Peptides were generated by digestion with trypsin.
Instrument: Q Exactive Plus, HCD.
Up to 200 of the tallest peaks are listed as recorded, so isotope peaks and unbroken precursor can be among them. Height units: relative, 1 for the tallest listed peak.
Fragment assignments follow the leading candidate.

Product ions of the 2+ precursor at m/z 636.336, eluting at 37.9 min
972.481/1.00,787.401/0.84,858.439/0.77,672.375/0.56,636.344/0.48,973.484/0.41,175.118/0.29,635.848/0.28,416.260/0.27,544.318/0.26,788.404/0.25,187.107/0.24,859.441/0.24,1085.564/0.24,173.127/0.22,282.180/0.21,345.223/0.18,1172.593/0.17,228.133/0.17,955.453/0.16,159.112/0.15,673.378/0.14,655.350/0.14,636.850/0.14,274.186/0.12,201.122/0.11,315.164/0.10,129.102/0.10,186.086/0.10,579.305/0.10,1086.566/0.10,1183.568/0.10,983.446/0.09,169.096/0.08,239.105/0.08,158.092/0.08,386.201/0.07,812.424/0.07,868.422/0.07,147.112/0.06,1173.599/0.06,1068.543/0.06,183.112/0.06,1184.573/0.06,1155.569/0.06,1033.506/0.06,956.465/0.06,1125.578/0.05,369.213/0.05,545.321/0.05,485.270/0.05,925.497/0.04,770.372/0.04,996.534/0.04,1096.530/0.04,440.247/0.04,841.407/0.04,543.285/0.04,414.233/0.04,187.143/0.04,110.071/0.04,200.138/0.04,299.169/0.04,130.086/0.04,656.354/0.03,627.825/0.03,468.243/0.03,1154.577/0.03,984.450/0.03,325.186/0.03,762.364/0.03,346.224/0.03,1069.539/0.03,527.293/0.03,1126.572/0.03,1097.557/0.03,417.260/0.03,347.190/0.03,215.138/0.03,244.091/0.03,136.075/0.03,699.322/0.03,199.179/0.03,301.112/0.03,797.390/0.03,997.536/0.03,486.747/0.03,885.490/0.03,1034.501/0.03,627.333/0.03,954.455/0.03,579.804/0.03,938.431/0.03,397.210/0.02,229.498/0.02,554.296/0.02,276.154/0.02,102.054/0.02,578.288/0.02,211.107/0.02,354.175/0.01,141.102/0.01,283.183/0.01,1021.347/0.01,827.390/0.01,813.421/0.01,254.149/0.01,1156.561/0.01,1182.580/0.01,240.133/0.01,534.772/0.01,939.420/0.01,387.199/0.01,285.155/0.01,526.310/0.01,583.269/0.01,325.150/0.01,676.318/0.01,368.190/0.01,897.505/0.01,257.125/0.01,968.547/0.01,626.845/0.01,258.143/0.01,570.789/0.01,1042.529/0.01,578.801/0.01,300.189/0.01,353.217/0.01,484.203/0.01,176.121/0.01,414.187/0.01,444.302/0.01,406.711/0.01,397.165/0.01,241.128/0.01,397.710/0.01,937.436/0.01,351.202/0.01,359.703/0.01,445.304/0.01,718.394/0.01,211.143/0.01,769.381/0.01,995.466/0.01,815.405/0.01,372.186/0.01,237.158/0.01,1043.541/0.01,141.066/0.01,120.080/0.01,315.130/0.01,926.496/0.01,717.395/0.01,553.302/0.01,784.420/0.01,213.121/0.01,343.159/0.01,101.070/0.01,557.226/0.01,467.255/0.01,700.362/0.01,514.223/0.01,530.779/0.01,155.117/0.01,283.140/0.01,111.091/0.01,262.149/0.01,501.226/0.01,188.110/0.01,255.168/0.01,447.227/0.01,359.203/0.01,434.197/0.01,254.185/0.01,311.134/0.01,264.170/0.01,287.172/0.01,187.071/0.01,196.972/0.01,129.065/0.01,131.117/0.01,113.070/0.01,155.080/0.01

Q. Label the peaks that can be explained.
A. 101.070 Q immonium; 158.092 y1-NH3; 159.112 a2; 169.096 b2-H2O; 173.127 int. SL-CO; 175.118 y1; 176.121 y1 M+1; 183.112 int. SL-H2O; 186.086 int. NA; 187.071 int. AD; 187.107 b2; 188.110 b2 M+1; 200.138 int. LN-CO; 201.122 int. SL; 228.133 int. LN; 244.091 int. DQ; 257.125 int. QQ; 274.186 y2; 282.180 b3-H2O; 283.183 b3-H2O M+1; 299.169 int. LNA; 300.189 b3; 301.112 int. NAD; 315.130 int. ADQ; 315.164 int. SLN; 345.223 y3; 346.224 y3 M+1; 386.201 int. SLNA; 397.210 b4-NH3; 414.233 b4; 416.260 y4; 417.260 y4 M+1; 467.255 b5-H2O; 468.243 b5-NH3; 485.270 b5; 486.747 y9++; 527.293 y5-NH3; 534.772 y10-NH3++; 543.285 y10++; 544.318 y5; 545.321 y5 M+1; 578.288 y11-NH3++; 583.269 b6-NH3; 627.333 precursor-H2O++; 627.825 precursor-NH3++; 655.350 y6-NH3; 656.354 y6-NH3 M+1; 672.375 y6; 673.378 y6 M+1; 770.372 y7-NH3; 787.401 y7; 788.404 y7 M+1; 841.407 y8-NH3; 858.439 y8; 859.441 y8 M+1; 955.453 y9-NH3; 956.465 y9-NH3 M+1; 972.481 y9; 973.484 y9 M+1; 1068.543 y10-NH3; 1069.539 y10-NH3 M+1; 1085.564 y10; 1086.566 y10 M+1; 1097.557 b11; 1154.577 y11-H2O; 1155.569 y11-NH3; 1172.593 y11; 1173.599 y11 M+1

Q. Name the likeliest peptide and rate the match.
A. VSLNADQQAAVR
Estimated probability: 99%

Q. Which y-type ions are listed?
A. y1, y2, y3, y4, y5, y6, y7, y8, y9, y10 and y11.